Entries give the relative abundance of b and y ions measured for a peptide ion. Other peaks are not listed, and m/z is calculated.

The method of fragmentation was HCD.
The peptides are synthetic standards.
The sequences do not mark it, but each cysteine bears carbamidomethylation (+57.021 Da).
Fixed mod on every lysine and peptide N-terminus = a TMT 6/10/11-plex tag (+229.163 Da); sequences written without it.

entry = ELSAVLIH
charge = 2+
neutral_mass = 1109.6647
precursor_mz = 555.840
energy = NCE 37
156.077:0.98 <y1>,
269.161:0.12 <y2>,
359.213:0.10 <b1>,
472.297:0.09 <b2>,
559.329:0.18 <b3>,
630.366:0.71 <b4>,
729.434:1.00 <b5>,
842.518:0.55 <b6>

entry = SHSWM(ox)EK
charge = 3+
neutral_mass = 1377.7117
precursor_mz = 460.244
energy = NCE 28
227.634:0.10 <b2++>,
271.150:0.22 <b3++>,
317.202:0.06 <b1>,
326.681:0.27 <y3++>,
364.190:0.73 <b4++>,
376.276:0.56 <y1>,
419.720:0.23 <y4++>,
437.708:0.43 <b5++>,
463.236:0.14 <y5++>,
502.229:0.18 <b6++>,
505.318:1.00 <y2>,
541.293:0.70 <b3>,
652.354:0.81 <y3>,
727.372:0.13 <b4>

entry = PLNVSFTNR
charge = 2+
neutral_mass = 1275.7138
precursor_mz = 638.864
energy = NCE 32
175.119:1.00 <y1>,
440.307:0.50 <b2>,
554.350:0.75 <b3>,
624.310:0.25 <y5>,
653.418:0.50 <b4>,
740.450:0.50 <b5>,
837.421:0.50 <y7>,
887.519:0.50 <b6>,
950.505:0.50 <y8>,
988.567:0.25 <b7>,
1102.609:0.50 <b8>

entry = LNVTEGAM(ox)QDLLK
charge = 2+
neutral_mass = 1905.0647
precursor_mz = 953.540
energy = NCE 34
343.254:0.50 <b1>,
376.276:1.00 <y1>,
457.297:0.60 <b2>,
489.360:0.40 <y2>,
556.366:0.50 <b3>,
602.444:0.90 <y3>,
657.413:0.30 <b4>,
717.471:0.20 <y4>,
786.456:0.50 <b5>,
843.477:0.20 <b6>,
845.529:0.20 <y5>,
914.514:0.40 <b7>,
1120.623:0.10 <y8>,
1304.635:0.20 <b10>,
1350.714:0.20 <y10>

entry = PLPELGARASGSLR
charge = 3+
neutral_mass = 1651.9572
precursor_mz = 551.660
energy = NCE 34
175.119:0.36 <y1>,
288.203:0.02 <y2>,
409.236:0.02 <y8++>,
432.257:0.04 <y4>,
437.746:0.02 <y9++>,
440.307:0.25 <b2>,
494.288:1.00 <y10++>,
519.289:0.11 <y5>,
532.327:0.11 <b8++>,
558.810:0.01 <y11++>,
567.845:0.01 <b9++>,
590.326:0.15 <y6>,
607.336:0.21 <y12++>,
639.872:0.06 <b11++>,
663.878:0.04 <y13++>,
666.402:0.43 <b4>,
683.388:0.25 <b12++>,
739.930:0.22 <b13++>,
779.486:0.03 <b5>,
836.508:0.03 <b6>,
907.545:0.01 <b7>

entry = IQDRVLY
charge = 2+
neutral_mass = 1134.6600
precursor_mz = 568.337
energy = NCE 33
182.081:0.19 <y1>,
295.165:0.35 <y2>,
343.254:0.42 <b1>,
371.724:0.89 <b4++>,
421.258:0.28 <b5++>,
471.313:0.28 <b2>,
477.800:0.96 <b6++>,
550.335:1.00 <y4>,
586.340:0.83 <b3>,
665.362:0.09 <y5>,
793.420:0.38 <y6>